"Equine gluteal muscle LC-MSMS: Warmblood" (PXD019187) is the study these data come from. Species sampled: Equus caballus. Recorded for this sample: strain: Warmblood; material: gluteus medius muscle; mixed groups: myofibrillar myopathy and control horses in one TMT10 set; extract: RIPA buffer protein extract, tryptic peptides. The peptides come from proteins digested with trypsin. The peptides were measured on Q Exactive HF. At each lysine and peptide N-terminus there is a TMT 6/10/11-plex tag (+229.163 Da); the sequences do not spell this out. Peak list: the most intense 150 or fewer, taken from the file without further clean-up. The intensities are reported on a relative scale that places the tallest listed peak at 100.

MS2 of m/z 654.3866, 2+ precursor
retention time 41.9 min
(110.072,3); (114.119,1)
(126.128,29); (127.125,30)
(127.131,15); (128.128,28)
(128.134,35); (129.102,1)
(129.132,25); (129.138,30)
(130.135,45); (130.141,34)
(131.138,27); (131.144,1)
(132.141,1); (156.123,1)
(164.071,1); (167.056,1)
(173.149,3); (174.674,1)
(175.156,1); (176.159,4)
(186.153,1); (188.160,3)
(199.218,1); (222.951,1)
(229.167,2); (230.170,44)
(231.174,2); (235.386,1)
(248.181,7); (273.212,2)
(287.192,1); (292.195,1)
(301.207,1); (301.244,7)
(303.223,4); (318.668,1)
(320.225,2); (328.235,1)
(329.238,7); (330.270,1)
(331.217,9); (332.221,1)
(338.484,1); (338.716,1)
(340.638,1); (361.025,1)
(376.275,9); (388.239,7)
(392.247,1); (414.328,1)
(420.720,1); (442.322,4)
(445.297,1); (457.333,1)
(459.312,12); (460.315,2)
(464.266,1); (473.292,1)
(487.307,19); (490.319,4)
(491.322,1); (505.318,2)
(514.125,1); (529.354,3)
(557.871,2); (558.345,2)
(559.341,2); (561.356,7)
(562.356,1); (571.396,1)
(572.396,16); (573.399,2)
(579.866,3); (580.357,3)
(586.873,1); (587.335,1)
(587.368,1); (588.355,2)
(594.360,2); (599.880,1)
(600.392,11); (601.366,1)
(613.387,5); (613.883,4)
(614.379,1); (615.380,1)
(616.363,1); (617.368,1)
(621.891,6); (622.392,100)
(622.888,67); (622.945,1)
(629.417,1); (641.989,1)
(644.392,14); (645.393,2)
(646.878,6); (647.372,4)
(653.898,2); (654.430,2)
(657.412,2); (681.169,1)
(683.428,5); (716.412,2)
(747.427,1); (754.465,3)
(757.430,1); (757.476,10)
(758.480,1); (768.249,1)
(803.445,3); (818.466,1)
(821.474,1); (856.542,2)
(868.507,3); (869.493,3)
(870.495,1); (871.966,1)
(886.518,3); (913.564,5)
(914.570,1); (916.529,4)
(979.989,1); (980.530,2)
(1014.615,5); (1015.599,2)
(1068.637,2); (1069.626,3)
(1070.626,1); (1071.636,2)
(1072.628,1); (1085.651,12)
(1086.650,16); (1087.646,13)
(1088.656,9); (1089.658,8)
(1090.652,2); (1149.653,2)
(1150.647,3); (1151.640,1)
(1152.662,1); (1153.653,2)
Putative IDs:
1) TGVIM[+15.9949]ANK, 99%
Mods: oxidation on M5
Monoisotopic mass: 1306.7685 Da
Intensity explained: 73%
Bond coverage: 7 of 7
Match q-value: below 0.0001
Source protein: SH3 and cysteine-rich domain-containing protein 3 (STAC3, F6XWB7)
Position in protein: 182-189
Species: Equus caballus
Observed mass: 1306.759 Da
Stretches of unproven order: none
Explained peaks:
376.28,y1
490.32,y2
561.36,y3
821.47,y5
331.22,b1
388.24,b2
487.31,b3
600.39,b4
747.43,b5
818.47,b6
473.29,y2-NH3
644.39,y4-CH4SO
757.48,y5-CH4SO
856.54,y6-CH4SO
913.56,y7-CH4SO
683.43,b5-CH4SO
754.47,b6-CH4SO
868.51,b7-CH4SO
303.22,a1
459.31,a3
572.40,a4
622.39,parent-CH4SO(2+)
230.17,intact tag
126.13,tag reporter
127.13,tag reporter
127.13,tag reporter
128.13,tag reporter
128.13,tag reporter
129.13,tag reporter
129.14,tag reporter
130.14,tag reporter
130.14,tag reporter
131.14,tag reporter
131.14,tag reporter
132.14,tag reporter isotope
231.17,intact tag isotope
332.22,b1 isotope
460.32,a3 isotope
491.32,y2 isotope
562.36,y3 isotope
573.40,a4 isotope
622.89,parent-CH4SO(2+) isotope
645.39,y4-CH4SO isotope
758.48,y5-CH4SO isotope
914.57,y7-CH4SO isotope